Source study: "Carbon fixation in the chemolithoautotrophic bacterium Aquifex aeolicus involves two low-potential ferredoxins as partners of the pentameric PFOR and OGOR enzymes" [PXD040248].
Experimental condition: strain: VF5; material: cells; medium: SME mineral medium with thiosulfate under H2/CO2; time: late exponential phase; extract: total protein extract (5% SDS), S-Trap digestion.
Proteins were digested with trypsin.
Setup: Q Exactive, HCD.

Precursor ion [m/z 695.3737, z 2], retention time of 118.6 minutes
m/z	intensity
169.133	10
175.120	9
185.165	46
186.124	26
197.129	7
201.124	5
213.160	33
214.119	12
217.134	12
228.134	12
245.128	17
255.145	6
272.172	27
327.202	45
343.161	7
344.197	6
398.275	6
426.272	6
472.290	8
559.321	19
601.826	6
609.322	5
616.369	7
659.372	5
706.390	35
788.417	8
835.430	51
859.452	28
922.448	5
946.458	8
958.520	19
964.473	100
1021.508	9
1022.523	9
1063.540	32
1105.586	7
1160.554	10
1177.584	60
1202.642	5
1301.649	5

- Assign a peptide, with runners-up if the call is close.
  1. VLNVEEFSSIPR, 99%

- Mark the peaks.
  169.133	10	unassigned
175.120	9	y1
185.165	46	a2
186.124	26	int(NV-CO)
197.129	7	unassigned
201.124	5	int(SI)
213.160	33	b2
214.119	12	int(NV)
217.134	12	unassigned
228.134	12	int(LN)
245.128	17	unassigned
255.145	6	y2-NH3
272.172	27	y2
327.202	45	b3
343.161	7	int(NVE)
344.197	6	unassigned
398.275	6	a4
426.272	6	b4
472.290	8	y4
559.321	19	y5
601.826	6	unassigned
609.322	5	unassigned
616.369	7	unassigned
659.372	5	unassigned
706.390	35	y6
788.417	8	unassigned
835.430	51	y7
859.452	28	unassigned
922.448	5	unassigned
946.458	8	y8-H2O
958.520	19	unassigned
964.473	100	y8
1021.508	9	unassigned
1022.523	9	unassigned
1063.540	32	y9
1105.586	7	unassigned
1160.554	10	y10-NH3
1177.584	60	y10
1202.642	5	unassigned
1301.649	5	unassigned

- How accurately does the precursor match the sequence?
  The error is +2.1 ppm relative to the theoretical m/z of 695.3723.

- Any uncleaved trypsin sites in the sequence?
  Missed sites: 0.